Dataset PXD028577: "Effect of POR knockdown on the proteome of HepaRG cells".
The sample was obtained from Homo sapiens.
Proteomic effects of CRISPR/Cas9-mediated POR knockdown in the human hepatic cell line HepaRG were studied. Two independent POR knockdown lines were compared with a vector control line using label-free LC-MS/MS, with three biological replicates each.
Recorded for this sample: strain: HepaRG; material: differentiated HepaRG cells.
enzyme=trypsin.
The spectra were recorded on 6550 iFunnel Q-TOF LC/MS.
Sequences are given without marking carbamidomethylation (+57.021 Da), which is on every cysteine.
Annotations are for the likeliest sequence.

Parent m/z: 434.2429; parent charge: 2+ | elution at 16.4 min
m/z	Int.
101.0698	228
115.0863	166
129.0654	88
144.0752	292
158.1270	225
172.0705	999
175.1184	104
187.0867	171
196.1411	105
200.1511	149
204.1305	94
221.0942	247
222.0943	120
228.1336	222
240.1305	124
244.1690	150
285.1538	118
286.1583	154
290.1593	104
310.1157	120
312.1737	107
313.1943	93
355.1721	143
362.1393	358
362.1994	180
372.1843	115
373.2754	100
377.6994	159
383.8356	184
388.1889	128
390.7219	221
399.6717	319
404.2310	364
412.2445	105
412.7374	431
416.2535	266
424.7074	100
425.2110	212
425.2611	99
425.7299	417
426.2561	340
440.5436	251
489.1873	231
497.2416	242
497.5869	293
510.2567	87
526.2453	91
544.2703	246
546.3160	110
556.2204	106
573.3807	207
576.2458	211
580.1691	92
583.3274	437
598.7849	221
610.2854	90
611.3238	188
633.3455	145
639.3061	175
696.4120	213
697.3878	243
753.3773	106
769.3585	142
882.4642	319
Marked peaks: Q immonium 101.07 | a1 144.08 | b1 172.07 | y1 175.12 | b2 285.15 | y2 312.17 | b3 372.18 | b4-H2O 425.21 | y3 425.26 | p-NH3++ 425.73 | y5 583.33 | y6 696.41
Suggested sequence: [Carbamyl]-QLSALHR
Confidence in the match: fairly confident
Elemental formula: C36H62N14O11
Mass error: -1.2 ppm
Intensity explained: 26%
Bonds covered: 6 of 6
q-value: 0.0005
Order not shown by the fragments: none